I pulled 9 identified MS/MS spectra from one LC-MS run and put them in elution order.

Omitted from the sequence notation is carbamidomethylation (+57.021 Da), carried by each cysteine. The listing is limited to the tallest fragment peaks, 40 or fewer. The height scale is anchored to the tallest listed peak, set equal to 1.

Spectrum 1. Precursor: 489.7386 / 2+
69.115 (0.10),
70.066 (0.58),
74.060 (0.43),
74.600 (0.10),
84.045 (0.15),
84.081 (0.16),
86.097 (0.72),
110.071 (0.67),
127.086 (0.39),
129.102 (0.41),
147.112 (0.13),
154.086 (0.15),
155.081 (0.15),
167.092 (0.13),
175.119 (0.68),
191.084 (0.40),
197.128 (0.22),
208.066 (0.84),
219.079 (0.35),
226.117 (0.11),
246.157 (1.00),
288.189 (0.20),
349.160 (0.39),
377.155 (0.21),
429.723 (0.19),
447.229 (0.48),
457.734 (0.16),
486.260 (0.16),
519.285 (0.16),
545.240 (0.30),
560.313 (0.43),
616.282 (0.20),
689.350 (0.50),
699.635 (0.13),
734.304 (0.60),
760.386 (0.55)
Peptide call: M[Oxidation]AAELGNTR (0.99)
Explained intensity: 41%; Stretches of unproven order: M1-A2, G6-T8
Peak identities:
imm T 74.060
imm E-H2O 84.045
imm L/I 86.097
b2-CH4SO+ 155.081
y1+ 175.119
a2+ 191.084
b2+ 219.079
b3-CH4SO+ 226.117
y4+ 447.229
precursor-CH4SO++ 457.734
y5+ 560.313
y6+ 689.350
y7+ 760.386

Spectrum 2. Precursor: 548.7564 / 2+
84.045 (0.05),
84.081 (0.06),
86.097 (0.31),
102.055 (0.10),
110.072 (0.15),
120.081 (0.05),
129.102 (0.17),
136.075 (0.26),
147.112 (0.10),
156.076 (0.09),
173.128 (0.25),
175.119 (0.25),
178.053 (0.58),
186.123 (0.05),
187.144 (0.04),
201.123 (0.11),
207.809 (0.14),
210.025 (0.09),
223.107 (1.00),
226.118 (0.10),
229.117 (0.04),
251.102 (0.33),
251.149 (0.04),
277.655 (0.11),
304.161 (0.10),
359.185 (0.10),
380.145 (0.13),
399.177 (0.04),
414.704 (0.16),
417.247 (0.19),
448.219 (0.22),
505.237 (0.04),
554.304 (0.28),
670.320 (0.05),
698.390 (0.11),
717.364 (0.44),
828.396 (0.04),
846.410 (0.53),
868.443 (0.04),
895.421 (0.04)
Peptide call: SYEYHLER (0.99)
Explained intensity: 66%; Stretches of unproven order: none
Peak identities:
imm E-H2O 84.045
imm L/I 86.097
imm E 102.055
imm H 110.072
imm Y 136.075
y1+ 175.119
a2+ 223.107
b2+ 251.102
int(HL) 251.149
y4++ 277.655
y2+ 304.161
y5++ 359.185
b3+ 380.145
y6-H2O++ 414.704
y3+ 417.247
y7++ 505.237
y4+ 554.304
y5+ 717.364
y6-H2O+ 828.396
y6+ 846.410

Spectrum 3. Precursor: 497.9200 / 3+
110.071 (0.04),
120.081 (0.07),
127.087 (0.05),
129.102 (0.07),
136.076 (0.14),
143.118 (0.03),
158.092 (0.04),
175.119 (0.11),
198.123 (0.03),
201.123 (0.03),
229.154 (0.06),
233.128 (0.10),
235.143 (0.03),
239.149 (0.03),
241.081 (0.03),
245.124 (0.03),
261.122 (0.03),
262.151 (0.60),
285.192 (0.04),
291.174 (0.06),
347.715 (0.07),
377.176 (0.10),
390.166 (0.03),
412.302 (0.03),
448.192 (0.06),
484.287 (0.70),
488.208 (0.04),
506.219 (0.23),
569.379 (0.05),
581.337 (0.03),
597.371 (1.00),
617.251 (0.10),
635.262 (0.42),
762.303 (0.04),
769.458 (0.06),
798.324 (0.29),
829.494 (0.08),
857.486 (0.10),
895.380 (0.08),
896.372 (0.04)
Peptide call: VRLDLPYEEDSR (0.99)
Explained intensity: 87%; Stretches of unproven order: V1-D4
Peak identities:
b2-NH3++ 120.081
imm Y 136.076
y1-NH3+ 158.092
y1+ 175.119
int(PY-CO) 233.128
b2-NH3+ 239.149
y2-NH3+ 245.124
int(PY) 261.122
y2+ 262.151
b6++ 347.715
y3+ 377.176
int(PYE) 390.166
y7++ 448.192
b4+ 484.287
y4-H2O+ 488.208
y4+ 506.219
a5+ 569.379
b5+ 597.371
y5-H2O+ 617.251
y5+ 635.262
y6+ 798.324
a7+ 829.494
b7+ 857.486
y7+ 895.380

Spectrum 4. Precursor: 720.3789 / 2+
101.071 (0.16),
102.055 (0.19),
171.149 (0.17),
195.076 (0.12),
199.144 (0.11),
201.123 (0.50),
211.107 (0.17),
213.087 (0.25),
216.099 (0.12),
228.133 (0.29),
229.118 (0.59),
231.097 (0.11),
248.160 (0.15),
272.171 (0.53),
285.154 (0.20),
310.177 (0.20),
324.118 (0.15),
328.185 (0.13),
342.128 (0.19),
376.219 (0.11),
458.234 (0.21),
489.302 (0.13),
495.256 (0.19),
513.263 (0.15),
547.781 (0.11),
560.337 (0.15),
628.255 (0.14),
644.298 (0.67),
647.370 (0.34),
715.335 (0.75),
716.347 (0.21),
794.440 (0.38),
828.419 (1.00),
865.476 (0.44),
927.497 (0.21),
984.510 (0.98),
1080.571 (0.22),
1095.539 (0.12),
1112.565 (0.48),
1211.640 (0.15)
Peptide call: EVVQGVLAGEGEPR (0.99)
Explained intensity: 70%; Stretches of unproven order: E1-V2, G9-E10, G11-E12, P13-R14
Peak identities:
imm Q 101.071
a1+ 102.055
int(VV-CO) 171.149
int(VV) 199.144
a2+ 201.123
b2-H2O+ 211.107
int(VQ) 228.133
b2+ 229.118
y2+ 272.171
int(VQG) 285.154
b3-H2O+ 310.177
b3+ 328.185
y4+ 458.234
b5-H2O+ 495.256
b5+ 513.263
y11-H2O++ 547.781
y6+ 644.298
y7+ 715.335
y8+ 828.419
y10+ 984.510
y11-NH3+ 1095.539
y11+ 1112.565
y12+ 1211.640

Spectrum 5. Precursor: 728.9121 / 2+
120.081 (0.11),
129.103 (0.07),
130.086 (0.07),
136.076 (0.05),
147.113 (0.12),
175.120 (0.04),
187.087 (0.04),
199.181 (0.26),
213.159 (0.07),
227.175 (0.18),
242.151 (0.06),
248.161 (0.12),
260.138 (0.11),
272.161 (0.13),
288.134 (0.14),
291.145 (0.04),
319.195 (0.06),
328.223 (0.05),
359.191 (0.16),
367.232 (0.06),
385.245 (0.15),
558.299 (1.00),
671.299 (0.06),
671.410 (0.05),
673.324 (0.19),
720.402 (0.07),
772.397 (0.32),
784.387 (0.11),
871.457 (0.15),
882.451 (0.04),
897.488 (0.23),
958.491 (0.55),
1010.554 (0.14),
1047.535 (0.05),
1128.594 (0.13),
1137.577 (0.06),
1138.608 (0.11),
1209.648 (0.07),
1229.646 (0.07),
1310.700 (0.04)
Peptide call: DRGNLDLILQATK (0.95)
Explained intensity: 26%; Stretches of unproven order: D1-D6
Peak identities:
y1-H2O+ 129.103
y1-NH3+ 130.086
y1+ 147.113
y2+ 248.161
y3+ 319.195
y7-NH3++ 385.245
b6+ 671.299
precursor-NH3++ 720.402
b7+ 784.387
b8+ 897.488
b9+ 1010.554
b10+ 1138.608
b11+ 1209.648
b12+ 1310.700
Likely also present: LLTGISVVDPASQR/2 at m/z 728.41, with b2+ 227.175, b3+ 328.223, y5+ 558.299, y6+ 673.324, y8+ 871.457, y9+ 958.491, y11+ 1128.594, y12+ 1229.646

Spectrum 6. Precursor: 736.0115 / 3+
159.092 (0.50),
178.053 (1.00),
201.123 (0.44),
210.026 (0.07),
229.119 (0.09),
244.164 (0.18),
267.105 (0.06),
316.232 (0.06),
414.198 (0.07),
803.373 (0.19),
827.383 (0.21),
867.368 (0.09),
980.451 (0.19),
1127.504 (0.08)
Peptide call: DLWWHELVDGQSEEHTPK (0.90)
Explained intensity: 65%; Stretches of unproven order: D1-L2, H5-E6, D9-Q11, S12-T16, P17-K18
Peak identities:
imm W 159.092
a2+ 201.123
b2+ 229.119
y2+ 244.164
int(HE) 267.105
y7++ 414.198
y14++ 803.373
y7+ 827.383
b6+ 867.368
b7+ 980.451
y10+ 1127.504

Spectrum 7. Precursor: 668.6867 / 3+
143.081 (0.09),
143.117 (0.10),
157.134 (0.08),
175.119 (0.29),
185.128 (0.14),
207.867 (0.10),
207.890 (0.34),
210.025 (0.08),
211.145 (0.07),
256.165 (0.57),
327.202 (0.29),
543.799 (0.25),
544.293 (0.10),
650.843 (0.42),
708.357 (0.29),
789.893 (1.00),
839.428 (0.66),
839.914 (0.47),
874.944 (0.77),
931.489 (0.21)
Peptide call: AALAVYDVDELGLDRLDR (0.90)
Explained intensity: 80%; Stretches of unproven order: V8-D9, E10-D17
Peak identities:
b2+ 143.081
int(AL-CO) 157.134
y1+ 175.119
int(AL) 185.128
b3+ 256.165
b4+ 327.202
y9++ 543.799
y11++ 650.843
y12++ 708.357
y13++ 789.893
y14++ 839.428
y15++ 874.944
y16++ 931.489

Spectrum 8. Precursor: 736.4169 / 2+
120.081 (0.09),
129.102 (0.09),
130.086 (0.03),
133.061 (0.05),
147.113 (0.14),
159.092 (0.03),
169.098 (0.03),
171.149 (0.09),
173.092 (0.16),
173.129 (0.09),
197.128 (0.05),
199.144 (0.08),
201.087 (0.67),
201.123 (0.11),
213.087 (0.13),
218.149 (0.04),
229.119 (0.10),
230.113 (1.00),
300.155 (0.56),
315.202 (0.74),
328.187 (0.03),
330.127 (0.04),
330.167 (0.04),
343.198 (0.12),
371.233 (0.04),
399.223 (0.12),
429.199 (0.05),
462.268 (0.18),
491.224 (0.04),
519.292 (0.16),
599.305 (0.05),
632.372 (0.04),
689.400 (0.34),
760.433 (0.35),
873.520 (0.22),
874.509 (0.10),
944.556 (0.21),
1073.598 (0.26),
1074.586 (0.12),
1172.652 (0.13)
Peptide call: AEVVEALAGLGFPAK (0.90)
Explained intensity: 71%; Stretches of unproven order: A1-E2
Peak identities:
imm F 120.081
y1-H2O+ 129.102
y1-NH3+ 130.086
y1+ 147.113
int(PA) 169.098
int(VV-CO) 171.149
a2+ 173.092
int(VV) 199.144
b2+ 201.087
y2-NH3+ 201.123
y2+ 218.149
int(EV) 229.119
b3+ 300.155
y3+ 315.202
int(EVV) 328.187
b4+ 399.223
y4+ 462.268
y5+ 519.292
b6+ 599.305
y6+ 632.372
y7+ 689.400
y8+ 760.433
y9+ 873.520
y10+ 944.556
y11+ 1073.598

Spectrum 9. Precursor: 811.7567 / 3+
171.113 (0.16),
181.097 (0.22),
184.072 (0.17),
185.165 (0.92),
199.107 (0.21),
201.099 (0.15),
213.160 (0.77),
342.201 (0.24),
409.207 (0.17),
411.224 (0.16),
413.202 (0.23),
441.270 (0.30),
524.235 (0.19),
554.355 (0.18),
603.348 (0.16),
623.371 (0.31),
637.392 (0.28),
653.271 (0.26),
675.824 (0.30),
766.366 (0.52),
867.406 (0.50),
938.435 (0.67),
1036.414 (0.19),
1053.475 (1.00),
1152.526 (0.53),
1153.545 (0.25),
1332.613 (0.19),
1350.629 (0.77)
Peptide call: VLLDLTVGGSQPTVDATLEDFDK (0.90)
Explained intensity: 86%; Stretches of unproven order: V1-L2, L3-D4, T6-Q11, P12-T13, F21-K23
Peak identities:
int(PT-CO) 171.113
int(PT-H2O) 181.097
a2+ 185.165
int(PT) 199.107
b2+ 213.160
int(LLD) 342.201
y3+ 409.207
int(PTVD) 413.202
b4+ 441.270
y4+ 524.235
b5+ 554.355
b6-H2O+ 637.392
y5+ 653.271
y12++ 675.824
y6+ 766.366
y7+ 867.406
y8+ 938.435
y9+ 1053.475
y10+ 1152.526
y12-H2O+ 1332.613
y12+ 1350.629

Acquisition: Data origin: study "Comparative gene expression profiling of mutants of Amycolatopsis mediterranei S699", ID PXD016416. Species of origin: Amycolatopsis mediterranei S699. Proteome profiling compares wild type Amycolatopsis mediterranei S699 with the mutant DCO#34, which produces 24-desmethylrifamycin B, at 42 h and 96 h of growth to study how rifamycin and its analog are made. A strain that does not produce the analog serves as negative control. Conditions of this sample: material: cells. The digestion used trypsin. The instrument used was Q Exactive.